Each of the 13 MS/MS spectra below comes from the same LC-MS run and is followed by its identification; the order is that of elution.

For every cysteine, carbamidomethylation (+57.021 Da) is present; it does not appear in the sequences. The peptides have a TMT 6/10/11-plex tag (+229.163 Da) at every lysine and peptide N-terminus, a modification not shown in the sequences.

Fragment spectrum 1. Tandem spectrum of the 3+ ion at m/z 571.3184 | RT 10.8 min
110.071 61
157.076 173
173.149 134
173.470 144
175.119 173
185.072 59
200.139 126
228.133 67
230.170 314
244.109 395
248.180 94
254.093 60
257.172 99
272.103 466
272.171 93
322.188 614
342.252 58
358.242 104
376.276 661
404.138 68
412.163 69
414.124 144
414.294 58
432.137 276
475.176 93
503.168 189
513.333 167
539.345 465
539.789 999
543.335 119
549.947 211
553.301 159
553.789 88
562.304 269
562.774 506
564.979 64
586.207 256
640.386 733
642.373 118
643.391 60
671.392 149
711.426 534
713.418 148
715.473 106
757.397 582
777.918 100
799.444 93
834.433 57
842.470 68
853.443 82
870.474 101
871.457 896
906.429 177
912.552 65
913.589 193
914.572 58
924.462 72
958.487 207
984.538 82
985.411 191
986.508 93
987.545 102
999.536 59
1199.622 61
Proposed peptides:
1. ALEQQAEAEHK | good, 90%
Ion assignments: 376.276 -> y1; 513.333 -> y2; 257.172 -> y2^2; 642.373 -> y3; 713.418 -> y4; 842.470 -> y5; 414.294 -> b2; 543.335 -> b3; 671.392 -> b4; 799.444 -> b5; 870.474 -> b6; 999.536 -> b7; 1199.622 -> b9; 110.071 -> imm. H; 230.170 -> cleaved tag

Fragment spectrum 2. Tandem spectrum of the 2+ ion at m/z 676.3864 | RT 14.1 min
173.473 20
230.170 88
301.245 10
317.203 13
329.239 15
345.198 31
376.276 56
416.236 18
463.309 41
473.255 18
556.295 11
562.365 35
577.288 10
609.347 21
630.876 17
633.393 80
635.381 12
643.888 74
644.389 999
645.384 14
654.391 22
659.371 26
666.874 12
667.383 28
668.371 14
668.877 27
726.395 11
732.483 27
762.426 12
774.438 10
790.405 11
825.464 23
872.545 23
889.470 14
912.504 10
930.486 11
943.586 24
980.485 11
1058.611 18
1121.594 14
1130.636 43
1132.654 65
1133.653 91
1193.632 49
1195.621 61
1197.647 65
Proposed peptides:
1. DAGM[+15.9949]GLVSK | good, 90%
Ion assignments: 376.276 -> y1; 463.309 -> y2; 732.483 -> y5; 345.198 -> b1; 416.236 -> b2; 473.255 -> b3; 790.405 -> b6; 889.470 -> b7; 872.545 -> y7-64; 943.586 -> y8-64; 556.295 -> b4-64; 726.395 -> b6-64; 825.464 -> b7-64; 912.504 -> b8-64; 317.203 -> a1; 644.389 -> precursor-64^2; 667.383 -> precursor-18^2; 230.170 -> cleaved tag

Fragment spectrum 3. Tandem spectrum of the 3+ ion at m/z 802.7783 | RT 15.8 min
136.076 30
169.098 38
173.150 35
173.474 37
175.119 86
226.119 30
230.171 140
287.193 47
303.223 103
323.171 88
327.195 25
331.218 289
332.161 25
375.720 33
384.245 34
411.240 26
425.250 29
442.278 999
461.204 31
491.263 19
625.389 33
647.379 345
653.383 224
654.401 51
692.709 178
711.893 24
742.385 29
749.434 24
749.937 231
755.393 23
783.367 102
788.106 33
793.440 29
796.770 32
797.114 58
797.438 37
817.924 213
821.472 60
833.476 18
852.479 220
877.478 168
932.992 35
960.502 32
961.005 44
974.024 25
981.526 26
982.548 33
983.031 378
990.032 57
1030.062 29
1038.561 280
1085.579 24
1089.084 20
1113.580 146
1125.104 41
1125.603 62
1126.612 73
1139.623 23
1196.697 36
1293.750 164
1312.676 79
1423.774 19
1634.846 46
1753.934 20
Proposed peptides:
1. TPPQPAYEPPKGQDPAVR | firm, 99%
Ion assignments: 175.119 -> y1; 442.278 -> y4; 742.385 -> y7; 1196.697 -> y9; 1293.750 -> y10; 647.379 -> y10^2; 711.893 -> y11^2; 1753.934 -> y14; 877.478 -> y14^2; 990.032 -> y16^2; 1038.561 -> y17^2; 692.709 -> y17^3; 331.218 -> b1; 653.383 -> b4; 821.472 -> b6; 1113.580 -> b8; 983.031 -> b14^2; 425.250 -> y4-17; 932.992 -> y15-17^2; 981.526 -> y16-17^2; 852.479 -> b12-18^2; 974.024 -> b14-18^2; 303.223 -> a1; 625.389 -> a4; 1085.579 -> a8; 796.770 -> precursor-18^3; 169.098 -> int(PA); 226.119 -> int(PQ); 323.171 -> int(PPQ); 332.161 -> int(PAY); 461.204 -> int(PAYE); 491.263 -> int(PPQPA); 136.076 -> imm. Y; 230.171 -> cleaved tag

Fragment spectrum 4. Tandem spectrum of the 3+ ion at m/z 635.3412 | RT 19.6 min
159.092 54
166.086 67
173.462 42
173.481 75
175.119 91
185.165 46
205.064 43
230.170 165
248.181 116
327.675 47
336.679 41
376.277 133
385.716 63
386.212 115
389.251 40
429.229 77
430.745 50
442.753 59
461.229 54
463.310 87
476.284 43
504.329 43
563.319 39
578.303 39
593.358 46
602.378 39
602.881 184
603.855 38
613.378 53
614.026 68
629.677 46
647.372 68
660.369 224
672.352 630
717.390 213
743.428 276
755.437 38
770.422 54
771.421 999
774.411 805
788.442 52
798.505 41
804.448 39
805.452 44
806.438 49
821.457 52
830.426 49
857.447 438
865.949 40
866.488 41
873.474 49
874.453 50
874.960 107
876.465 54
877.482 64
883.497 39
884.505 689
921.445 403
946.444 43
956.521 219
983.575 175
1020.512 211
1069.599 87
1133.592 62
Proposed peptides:
1. GPSGSGVLVM[+15.9949]GGPSSLTR | firm, 99%
Ion assignments: 175.119 -> y1; 389.251 -> y3; 476.284 -> y4; 563.319 -> y5; 660.369 -> y6; 717.390 -> y7; 774.411 -> y8; 921.445 -> y9; 461.229 -> y9^2; 1020.512 -> y10; 1133.592 -> y11; 672.352 -> b6; 771.421 -> b7; 884.505 -> b8; 983.575 -> b9; 857.447 -> y9-64; 429.229 -> y9-64^2; 956.521 -> y10-64; 1069.599 -> y11-64; 866.488 -> b8-18; 743.428 -> a7; 205.064 -> int(M[+15.9949]G); 230.170 -> cleaved tag

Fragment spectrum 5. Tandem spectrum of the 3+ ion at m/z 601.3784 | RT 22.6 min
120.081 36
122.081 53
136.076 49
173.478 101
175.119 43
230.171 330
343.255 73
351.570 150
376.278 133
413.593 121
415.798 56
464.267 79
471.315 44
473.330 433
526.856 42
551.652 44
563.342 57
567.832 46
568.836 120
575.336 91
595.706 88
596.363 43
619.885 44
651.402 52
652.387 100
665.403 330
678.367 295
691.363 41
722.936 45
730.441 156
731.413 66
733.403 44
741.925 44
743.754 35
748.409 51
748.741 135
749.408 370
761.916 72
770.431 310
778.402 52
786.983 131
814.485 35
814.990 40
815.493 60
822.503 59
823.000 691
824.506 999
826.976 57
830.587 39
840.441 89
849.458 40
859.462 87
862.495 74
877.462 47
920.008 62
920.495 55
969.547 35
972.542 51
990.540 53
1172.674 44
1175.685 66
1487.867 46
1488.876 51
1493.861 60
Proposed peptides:
1. LQEMQLKPK | firm, 99%
Ion assignments: 376.278 -> y1; 473.330 -> y2; 830.587 -> y3; 415.798 -> y3^2; 730.441 -> y8^2; 343.255 -> b1; 471.315 -> b2; 859.462 -> b5; 972.542 -> b6; 665.403 -> b7^2; 595.706 -> precursor-17^3; 230.171 -> cleaved tag

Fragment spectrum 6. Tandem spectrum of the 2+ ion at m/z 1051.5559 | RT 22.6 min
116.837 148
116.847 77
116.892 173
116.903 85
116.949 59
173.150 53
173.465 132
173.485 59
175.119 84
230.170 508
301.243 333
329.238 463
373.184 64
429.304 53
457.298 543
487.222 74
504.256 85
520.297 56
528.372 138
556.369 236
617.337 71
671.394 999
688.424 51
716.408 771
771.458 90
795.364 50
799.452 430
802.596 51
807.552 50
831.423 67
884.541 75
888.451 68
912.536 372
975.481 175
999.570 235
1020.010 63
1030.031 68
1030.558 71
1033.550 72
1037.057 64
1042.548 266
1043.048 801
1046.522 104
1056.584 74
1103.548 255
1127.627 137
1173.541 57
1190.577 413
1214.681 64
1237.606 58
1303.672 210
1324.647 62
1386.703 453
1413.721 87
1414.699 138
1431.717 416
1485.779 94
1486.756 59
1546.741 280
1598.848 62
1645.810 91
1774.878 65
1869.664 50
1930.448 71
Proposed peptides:
1. VQVDQLSGASGDVLNNTR | firm, 99%
Ion assignments: 175.119 -> y1; 504.256 -> y4; 617.337 -> y5; 716.408 -> y6; 831.423 -> y7; 888.451 -> y8; 975.481 -> y9; 1046.522 -> y10; 1103.548 -> y11; 1190.577 -> y12; 1303.672 -> y13; 1431.717 -> y14; 1546.741 -> y15; 1645.810 -> y16; 329.238 -> b1; 457.298 -> b2; 556.369 -> b3; 671.394 -> b4; 799.452 -> b5; 912.536 -> b6; 999.570 -> b7; 1056.584 -> b8; 1127.627 -> b9; 1214.681 -> b10; 1386.703 -> b12; 1485.779 -> b13; 1598.848 -> b14; 373.184 -> y3-17; 487.222 -> y4-17; 1173.541 -> y12-17; 1413.721 -> y14-18; 1414.699 -> y14-17; 301.243 -> a1; 429.304 -> a2; 528.372 -> a3; 771.458 -> a5; 884.541 -> a6; 1042.548 -> precursor-18^2; 1043.048 -> precursor-17^2; 230.170 -> cleaved tag

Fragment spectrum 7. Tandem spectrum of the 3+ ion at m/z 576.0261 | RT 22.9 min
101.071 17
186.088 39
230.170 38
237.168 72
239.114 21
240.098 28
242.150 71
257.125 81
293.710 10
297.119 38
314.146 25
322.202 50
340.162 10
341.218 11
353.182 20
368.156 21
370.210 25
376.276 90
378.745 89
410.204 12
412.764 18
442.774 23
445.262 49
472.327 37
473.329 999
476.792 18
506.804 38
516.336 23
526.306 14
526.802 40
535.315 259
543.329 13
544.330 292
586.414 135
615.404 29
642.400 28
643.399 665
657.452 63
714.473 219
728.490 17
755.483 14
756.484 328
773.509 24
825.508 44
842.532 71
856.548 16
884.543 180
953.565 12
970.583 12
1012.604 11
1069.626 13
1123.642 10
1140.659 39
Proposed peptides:
1. SGAVVLQQGALPK | firm, 99%
Ion assignments: 376.276 -> y1; 473.329 -> y2; 237.168 -> y2^2; 586.414 -> y3; 293.710 -> y3^2; 657.452 -> y4; 714.473 -> y5; 842.532 -> y6; 970.583 -> y7; 445.262 -> b3; 544.330 -> b4; 643.399 -> b5; 756.484 -> b6; 884.543 -> b7; 1012.604 -> b8; 1069.626 -> b9; 1140.659 -> b10; 825.508 -> y6-17; 953.565 -> y7-17; 1123.642 -> b10-17; 516.336 -> a4; 615.404 -> a5; 728.490 -> a6; 856.548 -> a7; 186.088 -> int(QG); 242.150 -> int(LQ); 257.125 -> int(QQ); 314.146 -> int(QQG); 341.218 -> int(VLQ); 370.210 -> int(LQQ); 101.071 -> imm. Q; 230.170 -> cleaved tag

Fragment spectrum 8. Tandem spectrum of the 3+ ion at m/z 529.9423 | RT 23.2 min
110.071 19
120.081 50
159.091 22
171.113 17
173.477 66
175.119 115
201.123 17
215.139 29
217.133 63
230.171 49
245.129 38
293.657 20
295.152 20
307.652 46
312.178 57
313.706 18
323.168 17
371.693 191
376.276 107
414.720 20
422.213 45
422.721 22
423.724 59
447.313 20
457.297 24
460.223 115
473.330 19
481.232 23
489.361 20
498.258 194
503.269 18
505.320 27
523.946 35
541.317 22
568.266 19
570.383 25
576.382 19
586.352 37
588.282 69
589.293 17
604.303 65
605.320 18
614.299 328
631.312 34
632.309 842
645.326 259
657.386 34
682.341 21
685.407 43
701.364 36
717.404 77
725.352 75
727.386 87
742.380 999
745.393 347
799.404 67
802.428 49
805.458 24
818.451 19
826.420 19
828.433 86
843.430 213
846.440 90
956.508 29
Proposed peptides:
1. DDATITPFWHR | firm, 99%
Ion assignments: 175.119 -> y1; 312.178 -> y2; 498.258 -> y3; 645.326 -> y4; 323.168 -> y4^2; 742.380 -> y5; 371.693 -> y5^2; 843.430 -> y6; 422.213 -> y6^2; 956.508 -> y7; 460.223 -> b2; 632.309 -> b4; 745.393 -> b5; 846.440 -> b6; 295.152 -> y2-17; 481.232 -> y3-17; 725.352 -> y5-17; 614.299 -> b4-18; 727.386 -> b5-18; 828.433 -> b6-18; 503.269 -> a3; 717.404 -> a5; 818.451 -> a6; 215.139 -> int(TI); 217.133 -> int(PF-28); 245.129 -> int(PF); 568.266 -> int(PFWH); 110.071 -> imm. H; 120.081 -> imm. F; 159.091 -> imm. W; 230.171 -> cleaved tag

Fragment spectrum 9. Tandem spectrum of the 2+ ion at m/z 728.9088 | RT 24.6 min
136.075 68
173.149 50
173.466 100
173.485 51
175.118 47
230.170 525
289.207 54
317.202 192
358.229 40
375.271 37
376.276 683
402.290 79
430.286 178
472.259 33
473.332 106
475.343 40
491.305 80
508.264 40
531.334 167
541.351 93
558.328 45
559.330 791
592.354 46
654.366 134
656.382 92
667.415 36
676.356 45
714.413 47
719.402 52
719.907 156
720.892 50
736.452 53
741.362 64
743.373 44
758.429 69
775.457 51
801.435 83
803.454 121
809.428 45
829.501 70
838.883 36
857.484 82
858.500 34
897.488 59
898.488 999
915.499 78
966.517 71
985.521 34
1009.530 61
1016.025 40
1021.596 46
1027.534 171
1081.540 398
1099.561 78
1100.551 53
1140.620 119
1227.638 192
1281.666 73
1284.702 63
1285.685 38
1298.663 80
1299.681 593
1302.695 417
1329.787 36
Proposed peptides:
1. SLEPFYDK | firm, 99%
Ion assignments: 376.276 -> y1; 491.305 -> y2; 654.366 -> y3; 801.435 -> y4; 898.488 -> y5; 1027.534 -> y6; 1140.620 -> y7; 317.202 -> b1; 430.286 -> b2; 559.330 -> b3; 656.382 -> b4; 803.454 -> b5; 966.517 -> b6; 1081.540 -> b7; 1009.530 -> y6-18; 289.207 -> a1; 402.290 -> a2; 531.334 -> a3; 775.457 -> a5; 719.907 -> precursor-18^2; 136.075 -> imm. Y; 230.170 -> cleaved tag

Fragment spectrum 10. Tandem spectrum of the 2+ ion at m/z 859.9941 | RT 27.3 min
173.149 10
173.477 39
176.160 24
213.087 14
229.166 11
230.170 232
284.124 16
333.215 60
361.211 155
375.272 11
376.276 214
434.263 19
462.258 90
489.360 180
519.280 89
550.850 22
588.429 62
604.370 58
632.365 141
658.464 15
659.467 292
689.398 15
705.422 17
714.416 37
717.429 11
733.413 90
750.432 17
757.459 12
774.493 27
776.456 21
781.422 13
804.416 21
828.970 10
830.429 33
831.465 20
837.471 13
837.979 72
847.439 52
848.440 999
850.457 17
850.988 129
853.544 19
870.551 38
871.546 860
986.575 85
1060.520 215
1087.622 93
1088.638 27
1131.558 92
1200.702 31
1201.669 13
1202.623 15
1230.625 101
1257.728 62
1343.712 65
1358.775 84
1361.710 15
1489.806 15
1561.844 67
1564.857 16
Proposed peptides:
1. MTGLTDPDAVLK | firm, 99%
Ion assignments: 376.276 -> y1; 489.360 -> y2; 588.429 -> y3; 659.467 -> y4; 774.493 -> y5; 871.546 -> y6; 986.575 -> y7; 1087.622 -> y8; 1200.702 -> y9; 1257.728 -> y10; 1358.775 -> y11; 361.211 -> b1; 462.258 -> b2; 519.280 -> b3; 632.365 -> b4; 733.413 -> b5; 848.440 -> b6; 1060.520 -> b8; 1131.558 -> b9; 1230.625 -> b10; 1343.712 -> b11; 853.544 -> y6-18; 830.429 -> b6-18; 333.215 -> a1; 434.263 -> a2; 604.370 -> a4; 705.422 -> a5; 1202.623 -> a10; 850.988 -> precursor-18^2; 213.087 -> int(DP); 284.124 -> int(PDA); 230.170 -> cleaved tag

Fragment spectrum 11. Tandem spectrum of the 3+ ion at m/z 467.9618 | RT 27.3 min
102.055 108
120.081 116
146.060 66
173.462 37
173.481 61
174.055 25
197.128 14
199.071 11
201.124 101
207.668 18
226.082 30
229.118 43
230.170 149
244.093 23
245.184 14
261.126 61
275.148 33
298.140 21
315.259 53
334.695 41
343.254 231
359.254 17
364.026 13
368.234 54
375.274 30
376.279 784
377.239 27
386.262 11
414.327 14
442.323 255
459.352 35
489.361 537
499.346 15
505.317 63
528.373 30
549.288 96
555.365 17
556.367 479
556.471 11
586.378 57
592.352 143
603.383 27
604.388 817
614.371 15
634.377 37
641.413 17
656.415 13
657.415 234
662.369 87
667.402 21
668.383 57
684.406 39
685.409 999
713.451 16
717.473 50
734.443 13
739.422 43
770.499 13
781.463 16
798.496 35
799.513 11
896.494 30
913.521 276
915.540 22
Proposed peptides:
1. LVNELDIK | firm, 99%
Ion assignments: 376.279 -> y1; 489.361 -> y2; 245.184 -> y2^2; 604.388 -> y3; 717.473 -> y4; 343.254 -> b1; 442.323 -> b2; 556.367 -> b3; 685.409 -> b4; 798.496 -> b5; 913.521 -> b6; 359.254 -> y1-17; 586.378 -> y3-18; 667.402 -> b4-18; 668.383 -> b4-17; 781.463 -> b5-17; 896.494 -> b6-17; 315.259 -> a1; 414.327 -> a2; 528.373 -> a3; 657.415 -> a4; 770.499 -> a5; 201.124 -> int(LD-28); 226.082 -> int(NE-18); 229.118 -> int(LD); 244.093 -> int(NE); 102.055 -> imm. E; 230.170 -> cleaved tag

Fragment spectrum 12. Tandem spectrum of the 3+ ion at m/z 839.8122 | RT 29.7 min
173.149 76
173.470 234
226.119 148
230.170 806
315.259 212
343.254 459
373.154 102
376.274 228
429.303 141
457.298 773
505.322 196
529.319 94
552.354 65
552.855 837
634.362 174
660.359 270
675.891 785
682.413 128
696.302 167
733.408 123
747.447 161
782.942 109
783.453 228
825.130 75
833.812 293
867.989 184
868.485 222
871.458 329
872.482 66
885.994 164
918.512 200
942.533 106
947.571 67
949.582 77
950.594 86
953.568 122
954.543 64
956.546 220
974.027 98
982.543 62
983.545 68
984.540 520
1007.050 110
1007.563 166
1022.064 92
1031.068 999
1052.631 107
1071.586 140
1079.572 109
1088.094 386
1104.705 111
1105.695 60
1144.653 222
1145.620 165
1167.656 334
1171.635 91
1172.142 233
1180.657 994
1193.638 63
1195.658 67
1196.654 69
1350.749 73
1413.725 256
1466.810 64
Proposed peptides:
1. LNPQTGLVDMDKLEEK | firm, 99%
Ion assignments: 376.274 -> y1; 505.322 -> y2; 634.362 -> y3; 747.447 -> y4; 1104.705 -> y5; 552.855 -> y5^2; 675.891 -> y7^2; 733.408 -> y8^2; 782.942 -> y9^2; 867.989 -> y11^2; 918.512 -> y12^2; 982.543 -> y13^2; 1031.068 -> y14^2; 1088.094 -> y15^2; 343.254 -> b1; 457.298 -> b2; 682.413 -> b4; 783.453 -> b5; 953.568 -> b7; 1052.631 -> b8; 1167.656 -> b9; 1413.725 -> b11; 885.994 -> b12^2; 942.533 -> b13^2; 1007.050 -> b14^2; 1071.586 -> b15^2; 974.027 -> y13-17^2; 1022.064 -> y14-18^2; 1079.572 -> y15-17^2; 315.259 -> a1; 429.303 -> a2; 833.812 -> precursor-18^3; 226.119 -> int(PQ); 230.170 -> cleaved tag; 868.485 -> y11^2 M+1

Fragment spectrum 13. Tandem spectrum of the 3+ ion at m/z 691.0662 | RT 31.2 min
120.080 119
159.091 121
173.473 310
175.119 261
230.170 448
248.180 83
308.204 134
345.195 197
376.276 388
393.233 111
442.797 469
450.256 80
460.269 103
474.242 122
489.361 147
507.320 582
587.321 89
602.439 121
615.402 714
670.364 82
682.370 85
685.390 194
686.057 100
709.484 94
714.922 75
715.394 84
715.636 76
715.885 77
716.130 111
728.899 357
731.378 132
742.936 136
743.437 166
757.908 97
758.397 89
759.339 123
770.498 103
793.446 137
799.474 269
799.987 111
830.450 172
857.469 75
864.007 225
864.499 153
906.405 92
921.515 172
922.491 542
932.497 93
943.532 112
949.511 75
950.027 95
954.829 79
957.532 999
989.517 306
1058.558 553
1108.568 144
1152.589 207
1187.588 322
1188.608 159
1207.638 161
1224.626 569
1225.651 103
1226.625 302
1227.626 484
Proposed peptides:
1. DELGSVLDELRPAAK | firm, 99%
Ion assignments: 376.276 -> y1; 615.402 -> y4; 308.204 -> y4^2; 442.797 -> y6^2; 507.320 -> y7^2; 742.936 -> y12^2; 799.474 -> y13^2; 864.007 -> y14^2; 345.195 -> b1; 474.242 -> b2; 587.321 -> b3; 731.378 -> b5; 830.450 -> b6; 943.532 -> b7; 1058.558 -> b8; 1187.588 -> b9; 728.899 -> b11^2; 685.390 -> precursor-17^3; 230.170 -> cleaved tag; 743.437 -> y12^2 M+1

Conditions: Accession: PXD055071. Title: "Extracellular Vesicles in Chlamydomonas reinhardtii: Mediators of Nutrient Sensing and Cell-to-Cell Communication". Derived from Chlamydomonas reinhardtii. Recorded for this sample: material: extracellular vesicles from culture medium. Digestion: trypsin. MS instrument: Orbitrap Fusion | fragmentation: HCD.